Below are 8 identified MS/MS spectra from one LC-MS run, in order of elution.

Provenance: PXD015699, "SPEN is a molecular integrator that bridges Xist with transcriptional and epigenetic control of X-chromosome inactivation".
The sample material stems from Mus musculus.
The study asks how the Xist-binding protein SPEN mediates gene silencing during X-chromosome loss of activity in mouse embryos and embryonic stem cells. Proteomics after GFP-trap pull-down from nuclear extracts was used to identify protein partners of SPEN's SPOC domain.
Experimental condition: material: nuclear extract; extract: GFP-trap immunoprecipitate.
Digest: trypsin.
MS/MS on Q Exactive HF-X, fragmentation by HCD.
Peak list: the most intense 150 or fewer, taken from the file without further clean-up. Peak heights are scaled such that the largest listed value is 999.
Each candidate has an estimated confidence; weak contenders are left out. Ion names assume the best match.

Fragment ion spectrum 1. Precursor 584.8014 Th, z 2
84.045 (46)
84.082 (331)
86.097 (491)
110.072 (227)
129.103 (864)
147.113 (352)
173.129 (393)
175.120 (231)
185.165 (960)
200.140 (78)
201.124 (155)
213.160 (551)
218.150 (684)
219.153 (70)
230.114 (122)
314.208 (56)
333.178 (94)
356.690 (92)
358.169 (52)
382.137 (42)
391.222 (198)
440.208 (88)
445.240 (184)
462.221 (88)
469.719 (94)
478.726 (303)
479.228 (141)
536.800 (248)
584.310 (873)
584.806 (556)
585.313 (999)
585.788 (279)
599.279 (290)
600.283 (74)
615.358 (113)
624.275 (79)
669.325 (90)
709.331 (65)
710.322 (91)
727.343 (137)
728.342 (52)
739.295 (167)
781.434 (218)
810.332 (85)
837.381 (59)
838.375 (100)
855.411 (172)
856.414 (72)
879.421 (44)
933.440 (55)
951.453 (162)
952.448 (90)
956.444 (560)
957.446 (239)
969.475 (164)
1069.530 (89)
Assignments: 84.045 imm(E-H2O), 84.082 imm(K-NH3), 86.097 imm(L/I), 110.072 imm(H), 129.103 y1-H2O, 147.113 y1, 185.165 a2, 200.140 y2-H2O, 201.124 y2-NH3, 213.160 b2, 218.150 y2, 219.153 y2 isotope, 230.114 int(TQ), 314.208 b3, 333.178 y3, 382.137 int(HED), 462.221 y4, 469.719 y8-H2O++, 478.726 y8++, 479.228 y8++ isotope, 584.806 p++, 599.279 y5, 600.283 y5 isotope, 709.331 y6-H2O, 727.343 y6, 728.342 y6 isotope, 837.381 y7-H2O, 838.375 y7-NH3, 933.440 b8-H2O, 951.453 b8, 952.448 b8 isotope, 956.444 y8, 957.446 y8 isotope, 1069.530 y9
What it could be:
* VLTQQHEDAK: 99%
Intensity explained: 63% | From protein: Protein Shroom2 (Shroom2, A2ALU4) | Residues: 1402-1411 | Protein's organism: Mus musculus | Stretches of unproven order: none

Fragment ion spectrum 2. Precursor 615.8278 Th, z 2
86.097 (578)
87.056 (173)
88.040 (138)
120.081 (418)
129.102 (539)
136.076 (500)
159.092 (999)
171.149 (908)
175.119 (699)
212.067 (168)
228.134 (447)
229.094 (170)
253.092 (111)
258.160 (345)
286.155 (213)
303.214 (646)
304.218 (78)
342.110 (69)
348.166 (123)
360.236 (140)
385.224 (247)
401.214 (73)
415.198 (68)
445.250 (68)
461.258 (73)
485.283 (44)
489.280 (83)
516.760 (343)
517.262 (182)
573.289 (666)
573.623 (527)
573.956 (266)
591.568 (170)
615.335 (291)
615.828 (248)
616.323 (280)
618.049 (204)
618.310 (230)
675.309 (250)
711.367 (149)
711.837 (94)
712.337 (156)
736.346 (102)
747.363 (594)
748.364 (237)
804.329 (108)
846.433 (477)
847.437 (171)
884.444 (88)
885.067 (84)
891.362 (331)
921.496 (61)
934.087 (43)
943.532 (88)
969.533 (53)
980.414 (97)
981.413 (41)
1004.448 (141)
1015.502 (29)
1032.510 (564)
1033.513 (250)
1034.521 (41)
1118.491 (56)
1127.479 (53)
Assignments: 88.040 imm(D), 159.092 imm(W), 171.149 a2, 175.119 y1, 258.160 int(VW-CO), 286.155 int(VW), 303.214 y2, 304.218 y2 isotope, 385.224 b3, 401.214 y3-NH3, 415.198 int(WVE), 489.280 y4, 516.760 y8++, 517.262 y8++ isotope, 615.828 p++, 747.363 y6, 748.364 y6 isotope, 846.433 y7, 847.437 y7 isotope, 1032.510 y8, 1033.513 y8 isotope, 1034.521 y8 2nd isotope
What it could be:
* VVWVEEADKR: 99%
Intensity explained: 48% | From protein: Putative ATP-dependent RNA helicase Pl10 (D1Pas1, P16381) | Residues: 418-427 | Protein's organism: Mus musculus | Stretches of unproven order: A7-D8

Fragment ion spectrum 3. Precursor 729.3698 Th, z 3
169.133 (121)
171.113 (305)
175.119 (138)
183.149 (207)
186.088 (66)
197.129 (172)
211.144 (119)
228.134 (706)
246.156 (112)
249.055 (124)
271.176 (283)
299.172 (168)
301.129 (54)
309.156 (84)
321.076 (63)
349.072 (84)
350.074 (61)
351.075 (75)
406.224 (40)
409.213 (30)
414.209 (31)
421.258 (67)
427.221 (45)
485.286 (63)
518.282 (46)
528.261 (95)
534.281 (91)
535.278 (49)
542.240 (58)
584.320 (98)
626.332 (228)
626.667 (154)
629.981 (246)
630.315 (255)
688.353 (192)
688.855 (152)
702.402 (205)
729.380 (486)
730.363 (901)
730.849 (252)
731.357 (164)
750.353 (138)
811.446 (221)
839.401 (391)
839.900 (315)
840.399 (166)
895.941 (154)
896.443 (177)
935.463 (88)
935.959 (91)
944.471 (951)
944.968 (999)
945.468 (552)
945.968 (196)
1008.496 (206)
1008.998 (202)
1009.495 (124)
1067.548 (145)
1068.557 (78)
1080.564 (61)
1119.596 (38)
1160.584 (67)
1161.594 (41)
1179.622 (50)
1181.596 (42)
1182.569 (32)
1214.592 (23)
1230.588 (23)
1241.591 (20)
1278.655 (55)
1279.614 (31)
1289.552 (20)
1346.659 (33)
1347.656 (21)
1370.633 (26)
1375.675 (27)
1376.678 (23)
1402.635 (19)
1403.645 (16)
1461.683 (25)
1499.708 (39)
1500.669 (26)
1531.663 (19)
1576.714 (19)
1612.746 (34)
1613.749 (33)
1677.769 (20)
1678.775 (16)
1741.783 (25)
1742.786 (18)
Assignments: 171.113 b2, 183.149 int(PL-CO), 211.144 int(PL), 228.134 b3, 271.176 a4, 299.172 b4, 427.221 int(PLTD), 485.286 int(QSRL), 518.282 y4, 839.401 y14++, 839.900 y14++ isotope, 840.399 y14++ 2nd isotope, 895.941 y15++, 896.443 y15++ isotope, 935.463 y16-H2O++, 935.959 y16-H2O++ isotope, 944.471 y16++, 944.968 y16++ isotope, 945.468 y16++ 2nd isotope, 945.968 y16++ 3rd isotope, 1008.496 y18++, 1008.998 y18++ isotope, 1009.495 y18++ 2nd isotope
What it could be:
* GLGAPLTDDQQSRLSEEIEK: 90%
Intensity explained: 50% | From protein: TRIO and F-actin-binding protein (Triobp, Q99KW3) | Residues: 1659-1678 | Protein's organism: Mus musculus | Stretches of unproven order: G1-L2, T7-E16, E17-K20

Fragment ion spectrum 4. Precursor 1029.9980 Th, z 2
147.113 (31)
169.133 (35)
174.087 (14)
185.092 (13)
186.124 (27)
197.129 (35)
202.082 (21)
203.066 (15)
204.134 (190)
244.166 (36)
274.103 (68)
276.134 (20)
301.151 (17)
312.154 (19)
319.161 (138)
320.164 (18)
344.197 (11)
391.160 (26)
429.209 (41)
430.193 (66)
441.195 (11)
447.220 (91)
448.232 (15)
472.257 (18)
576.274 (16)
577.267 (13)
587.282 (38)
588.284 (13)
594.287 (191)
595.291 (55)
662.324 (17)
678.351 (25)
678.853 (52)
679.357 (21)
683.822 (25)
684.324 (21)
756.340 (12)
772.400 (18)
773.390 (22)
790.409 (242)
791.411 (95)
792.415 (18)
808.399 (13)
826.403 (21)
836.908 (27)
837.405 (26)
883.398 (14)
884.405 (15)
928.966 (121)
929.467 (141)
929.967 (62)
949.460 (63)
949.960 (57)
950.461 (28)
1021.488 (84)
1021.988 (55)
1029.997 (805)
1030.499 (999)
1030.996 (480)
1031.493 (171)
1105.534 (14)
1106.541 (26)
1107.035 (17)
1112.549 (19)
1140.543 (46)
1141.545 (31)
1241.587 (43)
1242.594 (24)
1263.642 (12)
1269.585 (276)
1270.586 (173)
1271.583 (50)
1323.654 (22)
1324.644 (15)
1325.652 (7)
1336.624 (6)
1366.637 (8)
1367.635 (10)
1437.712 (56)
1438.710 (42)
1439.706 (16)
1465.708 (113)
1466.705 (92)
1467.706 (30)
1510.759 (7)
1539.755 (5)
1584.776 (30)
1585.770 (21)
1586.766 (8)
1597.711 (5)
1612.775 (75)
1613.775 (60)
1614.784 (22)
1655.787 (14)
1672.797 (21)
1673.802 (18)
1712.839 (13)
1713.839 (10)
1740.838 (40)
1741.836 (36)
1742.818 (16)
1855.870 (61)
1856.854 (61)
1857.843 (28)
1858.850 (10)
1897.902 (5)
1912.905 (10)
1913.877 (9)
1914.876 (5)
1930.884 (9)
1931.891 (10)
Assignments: 147.113 y1, 169.133 int(PV-CO), 186.124 y2-H2O, 197.129 int(PV), 203.066 b2, 204.134 y2, 274.103 b3, 276.134 int(FQ), 301.151 y3-H2O, 319.161 y3, 320.164 y3 isotope, 344.197 int(PVF), 391.160 int(FQD), 429.209 y4-H2O, 430.193 y4-NH3, 447.220 y4, 472.257 int(PVFQ), 576.274 y5-H2O, 577.267 y5-NH3, 587.282 int(PVFQD), 588.284 int(PVFQD) isotope, 594.287 y5, 595.291 y5 isotope, 683.822 b12++, 684.324 b12++ isotope, 772.400 y7-H2O, 773.390 y7-NH3, 790.409 y7, 791.411 y7 isotope, 792.415 y7 2nd isotope, 808.399 y13++, 826.403 b8, 836.908 y14++, 837.405 y14++ isotope, 928.966 y16++, 929.467 y16++ isotope, 929.967 y16++ 2nd isotope, 1021.488 p-NH3++, 1021.988 p-NH3++ isotope, 1029.997 p++, 1030.499 p++ isotope, 1030.996 p++ 2nd isotope, 1031.493 p++ 3rd isotope, 1105.534 y9, 1112.549 a10, 1140.543 b10, 1141.545 b10 isotope, 1241.587 a11, 1242.594 a11 isotope, 1269.585 b11, 1270.586 b11 isotope, 1271.583 b11 2nd isotope, 1366.637 b12, 1367.635 b12 isotope, 1437.712 a13, 1438.710 a13 isotope, 1439.706 a13 2nd isotope, 1465.708 b13, 1466.705 b13 isotope, 1467.706 b13 2nd isotope, 1584.776 a14, 1585.770 a14 isotope, 1586.766 a14 2nd isotope, 1612.775 b14, 1613.775 b14 isotope, 1614.784 b14 2nd isotope, 1655.787 y14-NH3, 1672.797 y14, 1673.802 y14 isotope, 1712.839 a15, 1713.839 a15 isotope, 1740.838 b15, 1741.836 b15 isotope, 1855.870 b16
What it could be:
* SDAIGPREQWEPVFQDGK: 99%
Intensity explained: 89% | From protein: Protein FRG1 (Frg1, P97376) | Residues: 129-146 | Protein's organism: Mus musculus | Stretches of unproven order: S1-D2, P6-E8

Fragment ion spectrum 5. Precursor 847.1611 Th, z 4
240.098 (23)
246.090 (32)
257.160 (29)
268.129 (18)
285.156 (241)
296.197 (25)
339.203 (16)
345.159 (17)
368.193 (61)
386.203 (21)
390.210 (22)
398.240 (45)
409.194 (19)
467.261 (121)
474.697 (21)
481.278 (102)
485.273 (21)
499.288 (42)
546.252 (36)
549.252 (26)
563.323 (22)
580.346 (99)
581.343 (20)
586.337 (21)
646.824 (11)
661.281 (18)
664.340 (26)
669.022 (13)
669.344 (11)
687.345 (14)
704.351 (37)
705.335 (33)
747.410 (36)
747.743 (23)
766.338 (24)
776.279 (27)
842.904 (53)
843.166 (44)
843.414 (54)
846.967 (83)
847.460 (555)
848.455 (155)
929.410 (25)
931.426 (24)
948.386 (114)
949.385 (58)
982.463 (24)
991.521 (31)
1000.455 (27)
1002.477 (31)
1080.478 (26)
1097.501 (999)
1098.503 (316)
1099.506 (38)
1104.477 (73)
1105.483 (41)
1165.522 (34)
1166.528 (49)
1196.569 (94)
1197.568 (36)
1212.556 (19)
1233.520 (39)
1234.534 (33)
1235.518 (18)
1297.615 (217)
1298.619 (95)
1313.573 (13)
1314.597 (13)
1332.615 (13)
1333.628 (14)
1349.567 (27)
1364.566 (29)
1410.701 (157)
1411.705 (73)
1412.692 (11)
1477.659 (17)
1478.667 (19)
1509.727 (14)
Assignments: 240.098 b2-NH3, 409.194 y3, 474.697 y8++, 546.252 y4, 646.824 b11-H2O++, 661.281 y5, 704.351 b6-H2O, 705.335 b6-NH3, 842.904 p-NH3++++, 931.426 b8-NH3, 948.386 y8, 949.385 y8 isotope, 1002.477 b9-NH3, 1104.477 y10, 1105.483 y10 isotope, 1165.522 b10-NH3, 1166.528 b10-NH3 isotope, 1233.520 y11, 1234.534 y11 isotope, 1332.615 y23++, 1364.566 y12, 1477.659 y13, 1478.667 y13 isotope
What it could be:
* QQTLNHPEAYKIIEKDIMEGVTADDHMMK: 90%
Intensity explained: 16% | Stretches of unproven order: Q1-H6, P7-D16, G20-V21, T22-D24, M27-K29
Likely also present: NAVITVPAYFNDSQR (2+), giving 285.156 b3, 390.210 y3, 398.240 b4, 499.288 b5, 929.410 y7, 1097.501 y9, 1196.569 y10, 1297.615 y11, 1410.701 y12

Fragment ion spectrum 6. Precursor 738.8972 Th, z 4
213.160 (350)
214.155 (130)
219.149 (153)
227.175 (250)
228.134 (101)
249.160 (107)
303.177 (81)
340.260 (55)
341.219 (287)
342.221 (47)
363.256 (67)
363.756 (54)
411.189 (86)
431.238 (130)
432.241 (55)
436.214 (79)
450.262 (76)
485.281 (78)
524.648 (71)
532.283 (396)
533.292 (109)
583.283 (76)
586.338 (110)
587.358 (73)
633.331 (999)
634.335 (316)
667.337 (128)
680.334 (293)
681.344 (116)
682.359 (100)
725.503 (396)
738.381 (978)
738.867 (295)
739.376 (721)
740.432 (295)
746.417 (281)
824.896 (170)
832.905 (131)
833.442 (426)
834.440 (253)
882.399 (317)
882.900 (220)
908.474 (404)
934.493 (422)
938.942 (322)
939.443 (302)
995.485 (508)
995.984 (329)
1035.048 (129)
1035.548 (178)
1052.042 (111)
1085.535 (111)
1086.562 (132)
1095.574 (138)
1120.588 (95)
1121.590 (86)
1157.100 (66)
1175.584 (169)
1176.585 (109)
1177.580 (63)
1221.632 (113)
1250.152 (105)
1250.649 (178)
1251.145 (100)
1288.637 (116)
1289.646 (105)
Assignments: 213.160 b2, 227.175 int(LL), 228.134 int(VQ), 303.177 y2, 341.219 b3, 342.221 b3 isotope, 431.238 y3, 432.241 y3 isotope, 532.283 y4, 533.292 y4 isotope, 633.331 y5, 634.335 y5 isotope, 746.417 y6, 833.442 y7, 834.440 y7 isotope, 908.474 b16-NH3++, 934.493 y8, 1035.048 y18++, 1035.548 y18++ isotope, 1052.042 b19-NH3++, 1095.574 b20-NH3++, 1120.588 y10, 1121.590 y10 isotope, 1157.100 y20++, 1221.632 y11, 1250.152 y22++, 1250.649 y22++ isotope, 1251.145 y22++ 2nd isotope
What it could be:
* LVQLADMLLNHNRNVTSVTSLTTQQR: 99%
Intensity explained: 45% | From protein: Myb-binding protein 1A (Mybbp1a, Q7TPV4) | Residues: 543-568 | Protein's organism: Mus musculus | Stretches of unproven order: L1-V2, A5-D6, M7-L8, L9-V15, S17-V18, Q25-R26

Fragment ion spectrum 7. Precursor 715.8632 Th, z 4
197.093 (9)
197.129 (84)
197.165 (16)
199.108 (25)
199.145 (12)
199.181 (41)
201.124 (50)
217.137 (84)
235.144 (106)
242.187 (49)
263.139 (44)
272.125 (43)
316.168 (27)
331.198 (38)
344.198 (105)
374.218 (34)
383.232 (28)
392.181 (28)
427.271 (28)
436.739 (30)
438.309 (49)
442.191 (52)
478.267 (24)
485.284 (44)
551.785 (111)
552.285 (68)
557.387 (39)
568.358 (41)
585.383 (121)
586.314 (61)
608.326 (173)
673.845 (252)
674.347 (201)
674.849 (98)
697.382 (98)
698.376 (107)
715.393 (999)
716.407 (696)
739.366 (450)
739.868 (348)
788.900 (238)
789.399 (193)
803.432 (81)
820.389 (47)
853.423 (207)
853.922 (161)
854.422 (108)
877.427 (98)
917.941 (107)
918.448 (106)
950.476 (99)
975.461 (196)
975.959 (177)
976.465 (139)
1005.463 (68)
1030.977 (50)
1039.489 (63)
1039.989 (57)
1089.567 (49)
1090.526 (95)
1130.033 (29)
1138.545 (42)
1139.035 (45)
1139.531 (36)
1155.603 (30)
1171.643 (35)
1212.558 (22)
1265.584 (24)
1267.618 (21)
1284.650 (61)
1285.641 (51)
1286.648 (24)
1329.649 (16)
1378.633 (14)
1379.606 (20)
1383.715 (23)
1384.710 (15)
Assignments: 197.129 int(PV), 199.108 int(PT), 242.187 b2, 344.198 int(PVF), 374.218 y3, 383.232 b7-H2O++, 436.739 y7++, 438.309 b4, 442.191 int(PTQD), 551.785 y9++, 552.285 y9++ isotope, 568.358 b5-NH3, 585.383 b5, 608.326 y10++, 673.845 y11++, 674.347 y11++ isotope, 674.849 y11++ 2nd isotope, 739.366 y12++, 739.868 y12++ isotope, 788.900 y13++, 789.399 y13++ isotope, 853.423 y14++, 853.922 y14++ isotope, 854.422 y14++ 2nd isotope, 917.941 y15++, 918.448 y15++ isotope, 975.461 y16++, 975.959 y16++ isotope, 976.465 y16++ 2nd isotope, 1030.977 y17-NH3++, 1039.489 y17++, 1039.989 y17++ isotope, 1130.033 y19-NH3++, 1138.545 y19++, 1155.603 b10, 1267.618 b11-NH3, 1284.650 b11, 1329.649 y11-NH3, 1383.715 b12, 1384.710 b12 isotope
What it could be:
* KLPVFPTQDEEVMMLTERVNEAQR: 99%
Intensity explained: 56% | From protein: Probable ATP-dependent RNA helicase DDX47 (Ddx47, Q9CWX9) | Residues: 385-408 | Protein's organism: Mus musculus | Stretches of unproven order: K1-L2, P3-V4, P6-T7, T16-E17, R18-E21, A22-R24

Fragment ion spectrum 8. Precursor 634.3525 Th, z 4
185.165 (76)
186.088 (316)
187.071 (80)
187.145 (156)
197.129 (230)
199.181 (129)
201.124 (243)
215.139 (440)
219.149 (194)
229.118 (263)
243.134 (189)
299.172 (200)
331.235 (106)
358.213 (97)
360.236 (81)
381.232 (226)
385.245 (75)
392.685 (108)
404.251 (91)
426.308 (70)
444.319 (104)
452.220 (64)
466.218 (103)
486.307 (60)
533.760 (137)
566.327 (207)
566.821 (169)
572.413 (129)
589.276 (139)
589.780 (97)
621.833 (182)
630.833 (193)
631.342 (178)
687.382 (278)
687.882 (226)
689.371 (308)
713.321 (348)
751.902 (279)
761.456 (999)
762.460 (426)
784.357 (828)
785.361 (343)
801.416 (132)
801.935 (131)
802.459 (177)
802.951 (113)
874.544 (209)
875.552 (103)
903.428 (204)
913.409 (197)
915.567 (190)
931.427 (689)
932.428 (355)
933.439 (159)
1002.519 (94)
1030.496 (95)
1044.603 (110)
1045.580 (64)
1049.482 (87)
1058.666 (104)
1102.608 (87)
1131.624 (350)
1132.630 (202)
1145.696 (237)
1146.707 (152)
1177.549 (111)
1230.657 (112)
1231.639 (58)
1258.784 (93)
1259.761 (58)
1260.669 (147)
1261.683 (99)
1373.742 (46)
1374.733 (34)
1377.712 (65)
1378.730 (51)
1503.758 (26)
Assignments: 187.145 a2, 197.129 b2-H2O, 215.139 b2, 358.213 int(LPF), 381.232 y6++, 385.245 int(LSAL), 404.251 y3, 486.307 int(PFLK), 589.276 b10++, 589.780 b10++ isotope, 761.456 y6, 762.460 y6 isotope, 874.544 y7, 875.552 y7 isotope, 1049.482 b9, 1058.666 y9, 1145.696 y10, 1146.707 y10 isotope, 1177.549 b10, 1258.784 y11
What it could be:
* LTEPHLDENQVLSALLPFLKEK: 90%
Intensity explained: 29% | From protein: E3 ubiquitin-protein ligase RNF213 (Rnf213, E9Q555) | Residues: 1987-2008 | Protein's organism: Mus musculus | Stretches of unproven order: L1-T2, E3-N9, A14-L15, P17-L19, K20-K22